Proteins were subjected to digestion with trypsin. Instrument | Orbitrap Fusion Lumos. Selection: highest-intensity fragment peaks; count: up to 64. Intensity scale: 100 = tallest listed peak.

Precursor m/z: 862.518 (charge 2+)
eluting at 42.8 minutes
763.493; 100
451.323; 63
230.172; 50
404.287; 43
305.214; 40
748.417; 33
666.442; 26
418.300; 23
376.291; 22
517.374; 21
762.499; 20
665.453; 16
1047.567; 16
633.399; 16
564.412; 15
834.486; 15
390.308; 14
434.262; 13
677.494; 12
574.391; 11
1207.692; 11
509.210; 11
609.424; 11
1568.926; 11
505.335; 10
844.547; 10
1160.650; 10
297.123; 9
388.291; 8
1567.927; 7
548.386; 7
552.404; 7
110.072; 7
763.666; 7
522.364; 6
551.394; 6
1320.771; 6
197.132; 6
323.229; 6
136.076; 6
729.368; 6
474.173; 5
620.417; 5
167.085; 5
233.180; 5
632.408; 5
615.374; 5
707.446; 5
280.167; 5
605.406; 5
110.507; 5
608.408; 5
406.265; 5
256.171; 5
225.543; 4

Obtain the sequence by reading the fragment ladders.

A neutral mass of 1723.021 Da follows from the precursor at m/z 862.518 with charge 2+.

Beginning at water plus a proton (19.018), read the y ions from the C-terminus:
y1 451.323: +432.305 = K(+304.21)
y2 564.412: +113.089 = L/I
y3 677.494: +113.082 = L/I
y ion 1207.692: +530.198 = residues not identified by this step
y ion 1320.771: +113.079 = L/I
Taking the last y ion from MH+ leaves 403.26 = V with the terminal +304.21

Here is the b series, read from the N-terminus and starting from a proton (1.007):
b1 404.287: +403.280 = V with the terminal +304.21
b2 517.374: +113.087 = L/I
b3 574.391: +57.017 = G
b ion 1047.567: +473.176 = residues not identified by this step
b ion 1160.650: +113.083 = L/I
Remaining mass between the last b ion and MH+ - H2O: 545.37 = possibly K(+304.21) + L/I

Partial sequence: (tmtpro)-VLG[gap 473.176]LLK(tmtpro). Each L may be isoleucine.

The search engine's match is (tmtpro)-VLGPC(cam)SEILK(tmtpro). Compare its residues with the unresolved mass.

PC(cam)SE weighs 473.158, for the gap of 473.176.
Calculated mass 1723.020 Da; observed 1723.021 Da.

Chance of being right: 0.99
Identified fragments:
376.291 a1
404.287 b1
451.323 y1
474.173 internal-PC(cam)SE
517.374 b2
564.412 y2
574.391 b3
677.494 y3
1047.567 b7
1160.650 b8
1207.692 y8
1320.771 y9